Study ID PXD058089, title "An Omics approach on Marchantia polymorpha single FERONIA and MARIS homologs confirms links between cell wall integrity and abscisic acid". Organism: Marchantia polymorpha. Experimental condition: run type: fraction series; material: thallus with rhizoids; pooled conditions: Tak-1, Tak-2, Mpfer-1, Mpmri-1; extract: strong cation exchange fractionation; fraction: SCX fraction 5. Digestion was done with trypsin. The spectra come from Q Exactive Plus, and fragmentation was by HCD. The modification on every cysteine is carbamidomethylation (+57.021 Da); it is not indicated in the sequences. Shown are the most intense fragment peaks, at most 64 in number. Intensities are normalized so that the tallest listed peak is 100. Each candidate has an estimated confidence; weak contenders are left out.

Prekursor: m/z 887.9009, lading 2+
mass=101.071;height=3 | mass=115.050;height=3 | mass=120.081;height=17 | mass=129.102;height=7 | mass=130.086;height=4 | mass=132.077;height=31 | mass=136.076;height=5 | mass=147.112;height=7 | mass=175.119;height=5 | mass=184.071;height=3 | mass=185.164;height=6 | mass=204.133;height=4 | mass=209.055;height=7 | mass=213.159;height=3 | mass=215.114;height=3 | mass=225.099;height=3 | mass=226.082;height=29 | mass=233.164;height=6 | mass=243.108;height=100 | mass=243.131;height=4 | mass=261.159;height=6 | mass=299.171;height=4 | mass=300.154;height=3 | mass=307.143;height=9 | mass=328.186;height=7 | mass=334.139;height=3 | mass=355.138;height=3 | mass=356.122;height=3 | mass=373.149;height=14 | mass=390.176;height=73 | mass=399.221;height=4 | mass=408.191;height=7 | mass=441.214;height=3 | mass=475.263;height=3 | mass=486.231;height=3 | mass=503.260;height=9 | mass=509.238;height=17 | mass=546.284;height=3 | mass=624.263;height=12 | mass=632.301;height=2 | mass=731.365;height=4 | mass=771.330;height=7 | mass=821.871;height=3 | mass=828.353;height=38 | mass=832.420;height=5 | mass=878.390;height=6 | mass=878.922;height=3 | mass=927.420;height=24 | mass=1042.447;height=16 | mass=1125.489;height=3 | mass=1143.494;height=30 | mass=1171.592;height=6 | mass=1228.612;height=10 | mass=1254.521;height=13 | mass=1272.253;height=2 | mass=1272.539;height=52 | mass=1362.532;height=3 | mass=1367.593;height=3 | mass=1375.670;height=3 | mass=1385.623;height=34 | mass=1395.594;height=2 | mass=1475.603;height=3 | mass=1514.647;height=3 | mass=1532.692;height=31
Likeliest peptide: NQFIETDVGFDTTCK (prob. 99%)
Molecular formula: C76H115N19O28S; Monoisotopic mass: 1773.7880 Da; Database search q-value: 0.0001; Protein match: Probable ATP-dependent 6-phosphofructokinase (AXG93_2528s1340, A0A176WNN5); Position in protein: 226-240; Residues the ladder does not order: N1-Q2
Assigned peaks: y1 at 147.112 | y2 at 307.143 | y3 at 408.191 | y4 at 509.238 | y5 at 624.263 | y6 at 771.330 | y7 at 828.353 | y8 at 927.420 | y9 at 1042.447 | y10 at 1143.494 | y11 at 1272.539 | y12 at 1385.623 | y13 at 1532.692 | b2 at 243.108 | b3 at 390.176 | b4 at 503.260 | b5 at 632.301 | y1-H2O at 129.102 | y1-NH3 at 130.086 | y10-H2O at 1125.489 | y11-H2O at 1254.521 | y14-H2O^2+ at 821.871 | b2-H2O at 225.099 | b2-NH3 at 226.082 | b3-NH3 at 373.149 | b4-NH3 at 486.231 | a2 at 215.114 | a4 at 475.263 | internal FI-CO at 233.164 | internal FI at 261.159 | immonium Q at 101.071 | immonium F at 120.081
Another precursor seems to contribute: VIDAFGPEITGQNVEGK (2+, m/z 887.45): y2 at 204.133 | b2 at 213.159 | b3 at 328.186 | b4 at 399.221 | y5 at 546.284 | y7 at 731.365 | y11 at 1171.592 | b12 at 1228.612